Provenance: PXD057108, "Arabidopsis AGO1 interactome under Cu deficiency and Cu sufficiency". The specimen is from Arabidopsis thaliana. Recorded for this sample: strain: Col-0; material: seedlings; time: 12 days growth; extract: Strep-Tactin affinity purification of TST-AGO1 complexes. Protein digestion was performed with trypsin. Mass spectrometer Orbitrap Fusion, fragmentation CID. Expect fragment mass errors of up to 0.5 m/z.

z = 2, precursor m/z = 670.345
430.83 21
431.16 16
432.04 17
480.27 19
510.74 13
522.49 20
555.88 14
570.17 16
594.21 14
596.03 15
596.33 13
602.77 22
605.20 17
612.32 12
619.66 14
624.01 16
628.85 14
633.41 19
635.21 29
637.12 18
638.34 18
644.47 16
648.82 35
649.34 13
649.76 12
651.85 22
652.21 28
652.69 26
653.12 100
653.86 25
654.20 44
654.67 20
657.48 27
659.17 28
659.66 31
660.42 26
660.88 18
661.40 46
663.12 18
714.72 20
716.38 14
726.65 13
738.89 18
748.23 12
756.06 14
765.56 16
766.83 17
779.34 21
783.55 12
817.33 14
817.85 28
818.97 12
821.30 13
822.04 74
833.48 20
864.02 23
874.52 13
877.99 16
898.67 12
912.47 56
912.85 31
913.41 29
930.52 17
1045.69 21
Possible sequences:
#1 IIQSPDYIDYL	0.98
Chemical formula: C63H94N12O20
Bonds covered: 2 of 10
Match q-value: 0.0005
Precursor neutral mass: 1338.675 Da
Order not shown by the fragments: I1-Y7, D9-L11
Assigned peaks: 661.40 (p-H2O^2+) | 817.33 (b(7)) | 912.47 (b(8)-H2O) | 930.52 (b(8))